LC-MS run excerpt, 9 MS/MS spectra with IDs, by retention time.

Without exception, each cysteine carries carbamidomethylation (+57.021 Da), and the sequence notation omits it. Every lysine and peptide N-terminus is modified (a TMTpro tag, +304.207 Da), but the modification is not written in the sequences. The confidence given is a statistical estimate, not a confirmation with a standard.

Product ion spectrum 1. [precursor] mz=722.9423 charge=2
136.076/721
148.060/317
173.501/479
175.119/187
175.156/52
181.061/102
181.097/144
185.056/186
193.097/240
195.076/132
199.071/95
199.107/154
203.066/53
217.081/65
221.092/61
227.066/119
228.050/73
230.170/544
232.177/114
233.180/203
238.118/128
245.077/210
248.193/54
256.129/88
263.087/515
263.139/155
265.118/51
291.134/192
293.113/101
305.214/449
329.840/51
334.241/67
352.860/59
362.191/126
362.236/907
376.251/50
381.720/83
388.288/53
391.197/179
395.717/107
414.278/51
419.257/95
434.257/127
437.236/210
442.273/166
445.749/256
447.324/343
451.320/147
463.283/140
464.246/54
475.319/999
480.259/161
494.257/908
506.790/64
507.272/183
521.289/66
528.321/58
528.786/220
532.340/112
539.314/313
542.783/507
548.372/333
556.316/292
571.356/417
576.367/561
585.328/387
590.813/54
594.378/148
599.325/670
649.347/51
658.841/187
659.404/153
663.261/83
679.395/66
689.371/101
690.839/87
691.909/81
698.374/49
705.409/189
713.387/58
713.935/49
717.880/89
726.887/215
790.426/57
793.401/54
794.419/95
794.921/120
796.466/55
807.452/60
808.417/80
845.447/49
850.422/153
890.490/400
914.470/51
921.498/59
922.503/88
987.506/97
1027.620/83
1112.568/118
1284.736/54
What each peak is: 305.21 intact tag; 334.24 a1; 362.24 b1; 451.32 y1; 463.28 b2; 532.34 a3; 548.37 y2; 659.40 b4; 713.94 p-H2O++; 796.47 b5
Best candidate: GTPVHTPK, probability 0.90
Chemical formula: C53[13C]14H111N13[15N]4O17; Species: Rattus norvegicus; Precursor neutral mass: 1443.870 Da; Stretches of unproven order: P3-V4

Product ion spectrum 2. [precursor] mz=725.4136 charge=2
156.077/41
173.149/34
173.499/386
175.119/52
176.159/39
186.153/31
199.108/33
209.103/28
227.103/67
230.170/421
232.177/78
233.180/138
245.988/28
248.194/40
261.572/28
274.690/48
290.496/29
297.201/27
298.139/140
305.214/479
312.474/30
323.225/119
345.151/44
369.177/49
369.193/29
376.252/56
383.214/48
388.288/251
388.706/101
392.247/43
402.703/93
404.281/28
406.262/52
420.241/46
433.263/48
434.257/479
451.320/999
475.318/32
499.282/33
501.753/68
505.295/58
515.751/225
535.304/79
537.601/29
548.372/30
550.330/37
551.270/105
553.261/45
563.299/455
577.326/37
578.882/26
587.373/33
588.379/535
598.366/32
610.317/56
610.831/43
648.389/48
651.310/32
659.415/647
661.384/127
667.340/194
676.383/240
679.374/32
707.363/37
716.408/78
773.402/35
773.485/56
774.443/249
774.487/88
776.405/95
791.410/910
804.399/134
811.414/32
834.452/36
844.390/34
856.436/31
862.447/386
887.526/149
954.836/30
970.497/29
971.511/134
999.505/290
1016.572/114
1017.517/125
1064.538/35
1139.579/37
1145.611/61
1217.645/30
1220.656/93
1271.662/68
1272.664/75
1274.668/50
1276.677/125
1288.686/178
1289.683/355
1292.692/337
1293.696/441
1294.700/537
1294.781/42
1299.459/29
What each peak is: 209.10 internal AH; 305.21 intact tag; 406.26 a1; 434.26 b1; 451.32 y1; 535.30 a2; 563.30 b2; 588.38 y2; 648.39 a3; 659.42 y3; 676.38 b3; 716.41 p-H2O++; 773.40 b4-H2O; 774.44 y4; 791.41 b4; 834.45 a5; 862.45 b5; 887.53 y5; 971.51 a6; 999.51 b6; 1016.57 y6
Best candidate: EEIDAHK, probability 0.99
Chemical formula: C51[13C]14H106N12[15N]4O20; Precursor neutral mass: 1448.813 Da; Stretches of unproven order: none

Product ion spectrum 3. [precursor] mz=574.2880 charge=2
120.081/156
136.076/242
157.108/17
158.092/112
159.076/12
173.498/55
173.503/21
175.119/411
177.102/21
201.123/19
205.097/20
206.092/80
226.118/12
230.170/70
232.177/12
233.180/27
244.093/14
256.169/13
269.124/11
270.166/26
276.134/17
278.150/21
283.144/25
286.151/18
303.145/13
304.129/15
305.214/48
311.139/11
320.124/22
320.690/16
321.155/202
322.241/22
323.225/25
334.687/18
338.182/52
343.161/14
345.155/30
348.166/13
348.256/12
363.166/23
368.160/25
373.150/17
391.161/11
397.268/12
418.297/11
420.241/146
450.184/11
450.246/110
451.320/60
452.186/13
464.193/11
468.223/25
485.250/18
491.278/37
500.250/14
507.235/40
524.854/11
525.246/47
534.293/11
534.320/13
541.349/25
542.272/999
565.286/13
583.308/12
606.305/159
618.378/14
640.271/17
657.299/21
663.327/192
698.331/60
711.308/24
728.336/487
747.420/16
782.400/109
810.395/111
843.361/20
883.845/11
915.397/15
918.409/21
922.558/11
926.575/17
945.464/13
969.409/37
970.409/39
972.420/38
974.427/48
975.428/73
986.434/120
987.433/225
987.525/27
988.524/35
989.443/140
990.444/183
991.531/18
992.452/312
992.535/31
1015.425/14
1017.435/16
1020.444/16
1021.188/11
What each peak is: 120.08 Imm-F; 136.08 Imm-Y; 157.11 y1-H2O; 158.09 y1-NH3; 175.12 y1; 177.10 internal GF-CO; 205.10 internal GF; 244.09 internal ADG; 283.14 internal FY-CO; 305.21 intact tag; 311.14 internal FY; 320.12 internal DGF; 321.16 y2-NH3; 338.18 y2; 368.16 internal GFY; 391.16 internal ADGF; 420.24 b1; 468.22 y3-NH3; 485.25 y3; 491.28 b2; 525.25 y4-NH3; 542.27 y4; 565.29 p-H2O++; 606.31 b3; 640.27 y5-NH3; 657.30 y5; 663.33 b4; 711.31 y6-NH3; 728.34 y6; 782.40 a5; 810.40 b5
Best candidate: DADGFYR, probability 0.99
Chemical formula: C45[13C]7H75N11[15N]2O16; Precursor neutral mass: 1146.561 Da; Stretches of unproven order: none

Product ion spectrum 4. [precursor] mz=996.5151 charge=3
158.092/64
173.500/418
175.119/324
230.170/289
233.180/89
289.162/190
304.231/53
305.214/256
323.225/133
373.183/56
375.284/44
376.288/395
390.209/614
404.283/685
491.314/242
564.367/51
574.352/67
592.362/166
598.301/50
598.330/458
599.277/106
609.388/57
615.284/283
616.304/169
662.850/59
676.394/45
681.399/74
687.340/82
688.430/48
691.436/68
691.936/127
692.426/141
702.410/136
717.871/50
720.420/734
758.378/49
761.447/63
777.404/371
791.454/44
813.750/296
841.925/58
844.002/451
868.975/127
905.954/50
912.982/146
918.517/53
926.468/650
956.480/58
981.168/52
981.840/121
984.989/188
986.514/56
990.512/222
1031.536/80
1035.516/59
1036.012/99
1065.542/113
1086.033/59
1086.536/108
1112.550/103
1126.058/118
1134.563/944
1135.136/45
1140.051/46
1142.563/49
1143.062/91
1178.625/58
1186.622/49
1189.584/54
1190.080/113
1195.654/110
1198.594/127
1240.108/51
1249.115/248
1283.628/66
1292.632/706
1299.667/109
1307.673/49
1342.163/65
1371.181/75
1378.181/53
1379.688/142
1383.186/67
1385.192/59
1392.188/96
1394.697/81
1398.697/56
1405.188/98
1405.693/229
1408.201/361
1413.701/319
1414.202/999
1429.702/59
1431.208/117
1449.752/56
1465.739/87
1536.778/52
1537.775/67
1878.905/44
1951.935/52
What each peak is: 158.09 y1-NH3; 175.12 y1; 305.21 intact tag; 373.18 y4-NH3; 376.29 a1; 390.21 y4; 404.28 b1; 491.31 b2; 564.37 a3; 574.35 b3-H2O; 592.36 b3; 598.33 y12++; 599.28 y6-NH3; 616.30 y6; 662.85 y13++; 687.34 y7; 692.43 a4; 702.41 b4-H2O; 720.42 b4; 758.38 y8; 777.40 y16++; 841.93 y17++; 905.95 y18++; 918.52 b6; 926.47 y10; 956.48 y19++; 984.99 y20++; 990.51 p-H2O+++; 1031.54 b17++; 1035.52 y21++; 1036.01 y21++ isotope; 1065.54 y11-NH3; 1086.03 y22++; 1086.54 y22++ isotope; 1126.06 y23-NH3++; 1134.56 y23++; 1178.63 y12-NH3; 1186.62 b21++; 1189.58 y24-H2O++; 1190.08 y24-NH3++; 1195.65 y12; 1198.59 y24++; 1240.11 y25-H2O++; 1249.12 y25++; 1283.63 y26-H2O++; 1292.63 y26++; 1299.67 b23++; 1307.67 y13-NH3; 1398.70 b26-NH3++; 1465.74 y15-NH3; 1536.78 y16-NH3; 1537.78 y16-NH3 isotope; 1951.94 y20-NH3
Best candidate: VSTQPTTGTQEASAELRPAAAPESGAR, probability 0.99
Chemical formula: C118[13C]7H208N36[15N]2O46; Species: Rattus norvegicus; Precursor neutral mass: 2986.523 Da; Stretches of unproven order: A12-A14, L16-R17, P18-A19, P22-E23, S24-A26

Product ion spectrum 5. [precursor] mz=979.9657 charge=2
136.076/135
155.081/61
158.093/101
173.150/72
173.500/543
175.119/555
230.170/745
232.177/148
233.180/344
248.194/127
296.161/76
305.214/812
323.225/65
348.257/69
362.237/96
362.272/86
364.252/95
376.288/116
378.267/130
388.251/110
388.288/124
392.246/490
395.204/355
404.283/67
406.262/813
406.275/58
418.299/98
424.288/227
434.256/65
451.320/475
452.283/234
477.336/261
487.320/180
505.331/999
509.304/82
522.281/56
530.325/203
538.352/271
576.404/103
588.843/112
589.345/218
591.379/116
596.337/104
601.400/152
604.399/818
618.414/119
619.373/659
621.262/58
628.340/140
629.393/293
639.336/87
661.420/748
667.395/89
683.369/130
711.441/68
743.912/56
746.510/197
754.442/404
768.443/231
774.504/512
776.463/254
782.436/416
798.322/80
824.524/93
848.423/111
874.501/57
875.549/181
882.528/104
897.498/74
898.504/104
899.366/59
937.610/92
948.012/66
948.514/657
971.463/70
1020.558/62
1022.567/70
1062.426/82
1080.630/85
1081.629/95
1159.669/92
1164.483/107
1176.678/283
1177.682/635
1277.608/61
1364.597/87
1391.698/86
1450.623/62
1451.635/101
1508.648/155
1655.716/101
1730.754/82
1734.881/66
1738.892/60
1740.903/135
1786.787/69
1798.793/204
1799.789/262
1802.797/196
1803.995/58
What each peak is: 136.08 Imm-Y; 158.09 y1-NH3; 175.12 y1; 305.21 intact tag; 395.20 y3; 424.29 a1; 452.28 b1; 509.30 b2; 596.34 b3; 621.26 y5-NH3; 683.37 b4; 798.32 y6; 897.50 b6; 899.37 y7; 1062.43 y8; 1450.62 y12; 1451.64 y12 isotope
Best candidate: FGSSITYTCNEGYR, probability 0.90
Chemical formula: C79[13C]7H128N20[15N]2O28S; Precursor neutral mass: 1957.917 Da; Stretches of unproven order: I5-T6, C9-E11, G12-Y13

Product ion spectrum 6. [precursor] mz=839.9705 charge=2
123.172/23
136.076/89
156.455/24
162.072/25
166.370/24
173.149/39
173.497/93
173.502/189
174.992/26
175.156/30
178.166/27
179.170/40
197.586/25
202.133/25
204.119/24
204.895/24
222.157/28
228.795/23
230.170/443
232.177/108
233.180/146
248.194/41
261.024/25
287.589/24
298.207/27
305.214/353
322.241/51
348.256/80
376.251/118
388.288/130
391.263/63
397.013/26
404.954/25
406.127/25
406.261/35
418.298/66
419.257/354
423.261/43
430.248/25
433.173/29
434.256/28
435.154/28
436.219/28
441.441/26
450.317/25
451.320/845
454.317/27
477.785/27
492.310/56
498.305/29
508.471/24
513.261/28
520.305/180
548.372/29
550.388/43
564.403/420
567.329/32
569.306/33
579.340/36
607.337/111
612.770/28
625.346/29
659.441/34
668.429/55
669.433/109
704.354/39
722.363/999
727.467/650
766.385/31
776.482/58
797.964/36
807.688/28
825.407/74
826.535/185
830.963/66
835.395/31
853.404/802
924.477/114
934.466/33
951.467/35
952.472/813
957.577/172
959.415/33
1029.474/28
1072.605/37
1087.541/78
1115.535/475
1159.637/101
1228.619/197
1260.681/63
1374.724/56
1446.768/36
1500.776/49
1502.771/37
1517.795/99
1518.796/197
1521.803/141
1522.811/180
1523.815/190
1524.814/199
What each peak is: 136.08 Imm-Y; 305.21 intact tag; 391.26 a1; 419.26 b1; 433.17 internal SDMV; 435.15 internal TSDM; 451.32 y1; 492.31 a2; 520.31 b2; 564.40 y2; 579.34 a3; 607.34 b3; 704.35 b4-H2O; 722.36 b4; 727.47 y3; 825.41 a5; 826.54 y4; 830.96 p-H2O++; 835.40 b5-H2O; 853.40 b5; 924.48 a6; 934.47 b6-H2O; 952.47 b6; 957.58 y5; 1072.61 y6; 1087.54 a7; 1115.54 b7; 1159.64 y7; 1228.62 b8; 1260.68 y8
Best candidate: NTSDMVYLK, probability 0.99
Chemical formula: C62[13C]14H125N13[15N]4O22S; Species: Rattus norvegicus; Precursor neutral mass: 1677.926 Da; Stretches of unproven order: none

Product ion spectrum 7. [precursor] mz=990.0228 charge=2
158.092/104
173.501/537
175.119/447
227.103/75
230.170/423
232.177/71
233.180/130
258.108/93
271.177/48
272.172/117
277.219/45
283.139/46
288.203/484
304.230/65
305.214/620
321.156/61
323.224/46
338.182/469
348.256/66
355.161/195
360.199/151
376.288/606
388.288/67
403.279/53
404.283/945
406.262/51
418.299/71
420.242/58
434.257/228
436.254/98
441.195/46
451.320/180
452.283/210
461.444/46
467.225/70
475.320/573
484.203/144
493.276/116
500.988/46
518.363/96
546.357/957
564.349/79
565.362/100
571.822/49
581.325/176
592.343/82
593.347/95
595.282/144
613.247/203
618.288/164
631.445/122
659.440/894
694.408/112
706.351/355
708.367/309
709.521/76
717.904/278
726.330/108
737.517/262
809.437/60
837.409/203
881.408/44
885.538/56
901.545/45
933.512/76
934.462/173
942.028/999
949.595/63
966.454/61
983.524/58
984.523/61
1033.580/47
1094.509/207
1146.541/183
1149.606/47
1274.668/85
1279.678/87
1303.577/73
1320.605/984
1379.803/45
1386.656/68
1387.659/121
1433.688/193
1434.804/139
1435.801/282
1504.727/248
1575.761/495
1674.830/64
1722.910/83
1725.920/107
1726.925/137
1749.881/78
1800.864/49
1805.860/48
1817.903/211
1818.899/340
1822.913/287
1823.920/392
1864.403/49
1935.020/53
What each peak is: 158.09 y1-NH3; 175.12 y1; 227.10 internal PE; 258.11 internal EQ; 305.21 intact tag; 321.16 y2-NH3; 338.18 y2; 355.16 internal PEQ; 376.29 a1; 404.28 b1; 467.23 y3; 475.32 b2; 484.20 internal PEQE; 518.36 a3; 546.36 b3; 595.28 y4; 613.25 internal PEQEE; 631.45 a4; 659.44 b4; 708.37 y5; 726.33 internal PEQEEL; 837.41 y6; 885.54 b6; 966.45 y7; 1094.51 y8; 1303.58 y10-NH3; 1320.61 y10; 1433.69 y11; 1504.73 y12; 1575.76 y13
Best candidate: VAALPEQEELQEYR, probability 0.99
Chemical formula: C81[13C]7H140N20[15N]2O29; Species: Rattus norvegicus; Precursor neutral mass: 1978.031 Da; Stretches of unproven order: P5-E6

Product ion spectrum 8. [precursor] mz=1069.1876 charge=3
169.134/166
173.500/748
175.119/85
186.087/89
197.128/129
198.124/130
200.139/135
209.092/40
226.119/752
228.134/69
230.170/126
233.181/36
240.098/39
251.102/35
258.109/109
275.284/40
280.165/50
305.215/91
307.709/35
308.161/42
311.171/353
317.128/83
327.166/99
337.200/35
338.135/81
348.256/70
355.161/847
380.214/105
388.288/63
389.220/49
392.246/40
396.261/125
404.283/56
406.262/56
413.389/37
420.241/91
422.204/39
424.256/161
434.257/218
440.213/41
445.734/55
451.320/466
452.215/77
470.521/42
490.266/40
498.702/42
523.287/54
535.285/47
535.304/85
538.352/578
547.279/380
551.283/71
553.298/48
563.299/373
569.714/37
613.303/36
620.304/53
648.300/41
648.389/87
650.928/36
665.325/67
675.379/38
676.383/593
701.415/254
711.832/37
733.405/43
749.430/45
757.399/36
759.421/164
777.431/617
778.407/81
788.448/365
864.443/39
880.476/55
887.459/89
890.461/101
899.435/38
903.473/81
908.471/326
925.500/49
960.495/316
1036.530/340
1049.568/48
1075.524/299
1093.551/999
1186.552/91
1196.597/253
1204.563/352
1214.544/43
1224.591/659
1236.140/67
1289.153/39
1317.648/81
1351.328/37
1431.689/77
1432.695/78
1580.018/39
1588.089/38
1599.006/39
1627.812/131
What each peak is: 169.13 internal PV-CO; 186.09 internal QG; 197.13 internal PV; 198.12 internal PQ-CO; 200.14 internal NI-CO; 226.12 internal PQ; 228.13 internal NI; 240.10 internal QE-H2O; 251.10 internal SY; 258.11 internal QE; 305.22 intact tag; 311.17 internal PVN; 317.13 internal MQG; 338.14 internal SYS; 355.16 internal PQE; 406.26 a1; 424.26 internal PVNI; 434.26 b1; 440.21 internal EPVN; 451.32 y1; 452.22 internal PQEP; 535.30 a2; 538.35 y2; 551.28 internal PQEPV; 553.30 internal PVNIE; 563.30 b2; 648.39 a3; 665.33 internal PQEPVN; 676.38 b3; 701.42 y3; 749.43 a4; 759.42 b4-H2O; 777.43 b4; 788.45 y4; 880.48 a5; 890.46 b5-H2O; 903.47 y5; 908.47 b5; 960.50 y6; 1036.53 b6; 1075.52 y7; 1093.55 b7; 1186.55 y8-H2O; 1196.60 a8; 1204.56 y8; 1224.59 b8; 1317.65 y9; 1431.69 y10; 1432.70 y10 isotope; 1627.81 y12
Best candidate: EEITMQGMPQEPVNIEDGDSYSK, probability 0.99
Chemical formula: C124[13C]14H219N29[15N]4O49S2; Precursor neutral mass: 3204.541 Da; Stretches of unproven order: P9-E11, P12-V13

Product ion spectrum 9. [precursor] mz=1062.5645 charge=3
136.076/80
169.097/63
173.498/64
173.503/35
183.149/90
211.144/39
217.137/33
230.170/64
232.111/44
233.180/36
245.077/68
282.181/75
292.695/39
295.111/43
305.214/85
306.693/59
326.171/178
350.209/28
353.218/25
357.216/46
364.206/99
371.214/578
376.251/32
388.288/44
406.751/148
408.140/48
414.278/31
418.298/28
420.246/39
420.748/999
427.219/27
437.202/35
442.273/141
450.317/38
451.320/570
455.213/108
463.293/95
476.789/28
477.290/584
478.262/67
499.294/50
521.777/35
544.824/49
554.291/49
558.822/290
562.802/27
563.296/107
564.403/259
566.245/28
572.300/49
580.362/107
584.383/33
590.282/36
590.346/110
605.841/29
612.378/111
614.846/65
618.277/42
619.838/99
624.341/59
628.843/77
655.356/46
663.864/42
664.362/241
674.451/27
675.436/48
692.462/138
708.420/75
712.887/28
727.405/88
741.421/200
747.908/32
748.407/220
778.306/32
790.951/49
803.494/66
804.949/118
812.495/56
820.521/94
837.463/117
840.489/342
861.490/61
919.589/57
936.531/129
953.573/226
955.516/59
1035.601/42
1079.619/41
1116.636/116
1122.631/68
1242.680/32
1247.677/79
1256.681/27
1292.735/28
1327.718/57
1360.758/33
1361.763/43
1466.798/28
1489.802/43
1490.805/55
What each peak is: 136.08 Imm-Y; 183.15 internal PI-CO; 211.14 internal PI; 245.08 internal DE; 295.11 internal YM; 305.21 intact tag; 306.69 b3++; 326.17 internal PID; 371.21 b4++; 408.14 internal DEY; 414.28 a1; 420.75 b5++; 442.27 b1; 451.32 y1; 455.21 internal EPID; 477.29 b6++; 499.29 b2; 558.82 b7++; 564.40 y2; 584.38 a3; 612.38 b3; 618.28 internal PIDEY; 624.34 b8++; 674.45 y3-H2O; 675.44 y3-NH3; 692.46 y3; 741.42 b4; 778.31 internal PIDEYC; 803.49 y4-NH3; 812.50 a5; 820.52 y4; 840.49 b5; 919.59 y5; 953.57 b6; 1079.62 y6; 1116.64 b7; 1242.68 y7; 1247.68 b8; 1360.76 b9; 1361.76 b9 isotope; 1489.80 b10; 1490.81 b10 isotope
Best candidate: HGLEVIYMIEPIDEYCVQQLK, probability 0.99
Chemical formula: C132[13C]14H231N29[15N]4O41S2; Precursor neutral mass: 3184.672 Da; Stretches of unproven order: P11-E14

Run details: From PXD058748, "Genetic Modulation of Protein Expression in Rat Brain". The specimen is from Rattus norvegicus. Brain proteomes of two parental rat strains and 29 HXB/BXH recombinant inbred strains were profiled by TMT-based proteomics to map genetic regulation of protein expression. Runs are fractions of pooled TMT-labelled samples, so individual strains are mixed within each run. The sample: material: whole brain. The digestion used trypsin. Spectra were recorded on Orbitrap Fusion using HCD fragmentation.